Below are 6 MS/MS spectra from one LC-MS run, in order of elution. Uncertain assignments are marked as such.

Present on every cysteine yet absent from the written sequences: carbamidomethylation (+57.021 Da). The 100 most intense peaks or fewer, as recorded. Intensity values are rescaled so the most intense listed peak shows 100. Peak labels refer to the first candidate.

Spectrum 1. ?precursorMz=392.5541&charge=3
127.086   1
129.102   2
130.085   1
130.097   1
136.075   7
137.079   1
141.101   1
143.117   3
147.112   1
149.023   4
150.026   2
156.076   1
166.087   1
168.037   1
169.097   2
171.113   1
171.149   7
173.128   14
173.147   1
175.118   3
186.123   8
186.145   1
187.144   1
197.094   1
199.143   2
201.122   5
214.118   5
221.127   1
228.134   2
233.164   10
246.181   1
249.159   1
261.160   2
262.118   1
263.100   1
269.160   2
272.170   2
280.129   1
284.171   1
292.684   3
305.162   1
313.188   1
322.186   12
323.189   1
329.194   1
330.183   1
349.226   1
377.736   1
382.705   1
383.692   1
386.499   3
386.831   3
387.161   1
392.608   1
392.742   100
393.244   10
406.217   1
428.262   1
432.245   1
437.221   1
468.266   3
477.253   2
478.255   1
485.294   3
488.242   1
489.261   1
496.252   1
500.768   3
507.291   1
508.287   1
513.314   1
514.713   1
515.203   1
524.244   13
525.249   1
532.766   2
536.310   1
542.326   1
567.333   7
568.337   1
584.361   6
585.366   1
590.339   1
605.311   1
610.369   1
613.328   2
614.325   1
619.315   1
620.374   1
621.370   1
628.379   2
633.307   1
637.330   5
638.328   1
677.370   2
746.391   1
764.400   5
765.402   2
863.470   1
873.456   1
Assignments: y2+ at 269.160; y3+ at 406.217; y4+ at 477.253; y5+ at 590.339; y6+ at 677.370; y7+ at 764.400; y7++ at 382.705; y8+ at 863.470; y9++ at 489.261; b2+ at 199.143; b3+ at 313.188; y6-H2O++ at 330.183; y7-H2O+ at 746.391; a2+ at 171.149; y4+ M+1 at 478.255; y7+ M+1 at 765.402
Rank 1: VVNVSSLAHHL [highly likely]
Modified residues: none
Theoretical neutral mass: 1174.6459 Da
Error: -4.6 ppm
Observed mass: 1174.640 Da
Termini: one end was not made by the enzyme

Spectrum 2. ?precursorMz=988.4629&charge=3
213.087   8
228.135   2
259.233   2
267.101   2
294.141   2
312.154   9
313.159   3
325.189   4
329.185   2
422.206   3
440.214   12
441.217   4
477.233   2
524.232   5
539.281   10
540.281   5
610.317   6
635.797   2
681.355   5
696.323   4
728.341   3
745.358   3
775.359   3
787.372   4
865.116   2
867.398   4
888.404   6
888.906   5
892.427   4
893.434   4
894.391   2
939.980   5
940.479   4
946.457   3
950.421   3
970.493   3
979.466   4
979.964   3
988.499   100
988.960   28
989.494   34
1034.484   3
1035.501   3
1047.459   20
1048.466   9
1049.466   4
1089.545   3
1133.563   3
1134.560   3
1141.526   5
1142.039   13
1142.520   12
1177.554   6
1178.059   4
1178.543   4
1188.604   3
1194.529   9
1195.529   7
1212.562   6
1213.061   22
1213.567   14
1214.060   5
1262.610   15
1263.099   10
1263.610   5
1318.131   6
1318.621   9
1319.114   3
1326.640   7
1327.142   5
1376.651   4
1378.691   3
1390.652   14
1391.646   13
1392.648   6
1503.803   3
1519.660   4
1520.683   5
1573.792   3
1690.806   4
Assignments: -
Rank 1: no peptide assigned
Observed mass: 2962.367 Da

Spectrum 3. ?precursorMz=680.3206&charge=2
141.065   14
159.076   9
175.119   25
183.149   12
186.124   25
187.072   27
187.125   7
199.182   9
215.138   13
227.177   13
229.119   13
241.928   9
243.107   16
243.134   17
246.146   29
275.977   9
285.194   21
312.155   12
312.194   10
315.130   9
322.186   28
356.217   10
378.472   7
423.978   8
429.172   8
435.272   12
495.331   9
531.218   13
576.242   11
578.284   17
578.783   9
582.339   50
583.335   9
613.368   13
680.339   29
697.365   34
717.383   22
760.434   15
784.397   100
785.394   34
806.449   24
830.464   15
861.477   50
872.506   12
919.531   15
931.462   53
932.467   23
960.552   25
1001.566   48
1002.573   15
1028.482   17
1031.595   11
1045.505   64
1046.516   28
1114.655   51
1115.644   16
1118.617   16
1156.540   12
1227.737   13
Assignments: y1+ at 175.119; y2+ at 322.186; y3+ at 435.272; y4+ at 582.339; y5+ at 697.365; y6+ at 784.397; y7+ at 931.462; y8+ at 1045.505; b2+ at 187.072; b3+ at 315.130; b4+ at 429.172; b5+ at 576.242; y8-NH3+ at 1028.482; y9-NH3+ at 1156.540; y9-H2O++ at 578.284; a2+ at 159.076; int. QN at 243.107; y9-H2O++ M+1 at 578.783; y6+ M+1 at 785.394; y7+ M+1 at 932.467; y8+ M+1 at 1046.516
Rank 1: ADQNFSDFLFR [almost certain]
Modified residues: none
Theoretical neutral mass: 1358.6255 Da
Error: +0.8 ppm
Observed mass: 1358.627 Da
Termini: one end was not made by the enzyme

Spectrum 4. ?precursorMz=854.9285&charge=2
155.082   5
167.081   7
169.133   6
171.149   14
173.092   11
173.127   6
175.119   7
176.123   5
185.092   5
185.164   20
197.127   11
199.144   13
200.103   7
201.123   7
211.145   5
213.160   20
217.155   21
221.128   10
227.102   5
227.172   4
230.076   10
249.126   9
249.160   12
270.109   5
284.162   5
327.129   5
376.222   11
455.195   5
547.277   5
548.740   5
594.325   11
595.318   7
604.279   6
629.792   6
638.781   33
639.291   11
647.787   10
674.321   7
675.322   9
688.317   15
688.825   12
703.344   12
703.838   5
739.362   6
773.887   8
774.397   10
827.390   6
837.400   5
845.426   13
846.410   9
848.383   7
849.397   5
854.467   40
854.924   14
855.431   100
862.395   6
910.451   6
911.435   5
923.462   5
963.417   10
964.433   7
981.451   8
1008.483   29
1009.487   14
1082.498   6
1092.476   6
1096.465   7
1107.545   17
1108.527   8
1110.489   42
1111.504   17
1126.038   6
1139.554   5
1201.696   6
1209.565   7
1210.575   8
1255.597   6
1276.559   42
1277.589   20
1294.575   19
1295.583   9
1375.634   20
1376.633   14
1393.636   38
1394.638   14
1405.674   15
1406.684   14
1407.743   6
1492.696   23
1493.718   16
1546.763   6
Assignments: y2+ at 217.155; b2+ at 249.126; b7+ at 848.383; b8+ at 963.417; b9+ at 1110.489; b10++ at 604.279; b11+ at 1294.575; b11++ at 647.787; b12+ at 1393.636; b13+ at 1492.696; y2-H2O+ at 199.144; b9-H2O+ at 1092.476; b11-H2O+ at 1276.559; b11-H2O++ at 638.781; b12-H2O+ at 1375.634; b12-H2O++ at 688.317; a2+ at 221.128; a9+ at 1082.498; parent-NH3++ at 846.410; int. PSV at 284.162; b12-H2O++ M+1 at 688.825; b11+ M+1 at 1295.583; b12-H2O+ M+1 at 1376.633; b12+ M+1 at 1394.638
Rank 1: TFYGLHEDFPSVVVV [almost certain]
Modified residues: none
Theoretical neutral mass: 1707.8508 Da
Error: -4.9 ppm
Observed mass: 1707.842 Da
Termini: one end was not made by the enzyme

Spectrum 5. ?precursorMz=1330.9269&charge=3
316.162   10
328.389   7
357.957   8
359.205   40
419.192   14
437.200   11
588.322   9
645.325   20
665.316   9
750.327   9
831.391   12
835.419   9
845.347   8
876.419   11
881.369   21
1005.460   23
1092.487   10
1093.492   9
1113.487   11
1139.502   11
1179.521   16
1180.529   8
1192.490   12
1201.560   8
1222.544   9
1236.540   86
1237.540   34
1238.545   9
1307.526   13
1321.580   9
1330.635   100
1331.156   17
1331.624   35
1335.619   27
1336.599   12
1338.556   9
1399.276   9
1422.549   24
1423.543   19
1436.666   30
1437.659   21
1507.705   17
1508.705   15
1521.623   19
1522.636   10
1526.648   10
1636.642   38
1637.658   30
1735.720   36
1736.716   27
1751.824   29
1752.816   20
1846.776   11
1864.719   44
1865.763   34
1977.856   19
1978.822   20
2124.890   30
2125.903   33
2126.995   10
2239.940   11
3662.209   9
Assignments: y3+ at 359.205; y5+ at 588.322; y6+ at 645.325; y8+ at 831.391; y10+ at 1005.460; y11+ at 1092.487; y12+ at 1179.521; y13+ at 1236.540; y14+ at 1335.619; y15+ at 1436.666; y16+ at 1507.705; y18+ at 1751.824; y18++ at 876.419; y22+ at 2126.995; b7+ at 881.369; b10+ at 1222.544; b11+ at 1336.599; b16-NH3+ at 1846.776; y11+ M+1 at 1093.492; y12+ M+1 at 1180.529; y13+ M+1 at 1237.540; y13+ M+2 at 1238.545; y15+ M+1 at 1437.659; y16+ M+1 at 1508.705; y18+ M+1 at 1752.816
Rank 1: MYTDIQEPMLNAAQEQFGGNPFATVGSSSSGEGTQPSR picked at isotope +1 [less likely] or MYTDIQEPMLNAAQEQFGGN(+0.98)PFATVGSSSSGEGTQPSR [less likely] or MYTDIQEPMLNAAQEQ(+0.98)FGGNPFATVGSSSSGEGTQPSR [less likely] or MYTDIQEPMLNAAQ(+0.98)EQFGGNPFATVGSSSSGEGTQPSR [less likely]
The extra dalton could be deamidation or an isotope peak.
Observed mass: 3989.759 Da (M+1 peak)

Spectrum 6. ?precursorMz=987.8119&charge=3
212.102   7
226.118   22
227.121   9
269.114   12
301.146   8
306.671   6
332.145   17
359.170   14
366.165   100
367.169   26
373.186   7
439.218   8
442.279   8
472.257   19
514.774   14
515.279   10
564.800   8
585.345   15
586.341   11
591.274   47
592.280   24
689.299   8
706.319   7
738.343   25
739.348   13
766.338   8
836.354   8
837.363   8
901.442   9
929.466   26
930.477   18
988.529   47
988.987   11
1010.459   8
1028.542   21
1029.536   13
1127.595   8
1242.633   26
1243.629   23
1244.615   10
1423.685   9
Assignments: y2+ at 269.114; y3+ at 366.165; y5+ at 591.274; y6+ at 738.343; b2+ at 212.102; b3+ at 359.170; b4+ at 472.257; b5+ at 585.345; b8+ at 929.466; b9+ at 1028.542; b10+ at 1127.595; b11+ at 1242.633; int. PQ at 226.118; int. FPQ at 373.186; int. PQ M+1 at 227.121; y3+ M+1 at 367.169; y5+ M+1 at 592.280; y6+ M+1 at 739.348; b8+ M+1 at 930.477; b9+ M+1 at 1029.536; b11+ M+1 at 1243.629
Rank 1: NPFLITNEVVDYISGGGFSNVFPQPSY [highly likely]
Modified residues: none
Theoretical neutral mass: 2960.4232 Da
Error: -3.2 ppm
Observed mass: 2960.414 Da
Termini: one end was not made by the enzyme

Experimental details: The sample was taken from Cricetulus griseus. Cells were lysed in RIPA buffer with sonication, then digested with trypsin by semi-automated SP3. Peptides were separated by nano C18 reversed-phase LC with a 150 min gradient and analysed by Orbitrap DDA (top 20 HCD) in positive mode. Experimental condition: strain: CHO-K1 (monoclonal antibody producing); material: cells; medium: SFM-II; treatment: temperature shift to 31 °C. Proteins were proteolysed with trypsin. Instrument: Orbitrap Eclipse (fragmentation by HCD).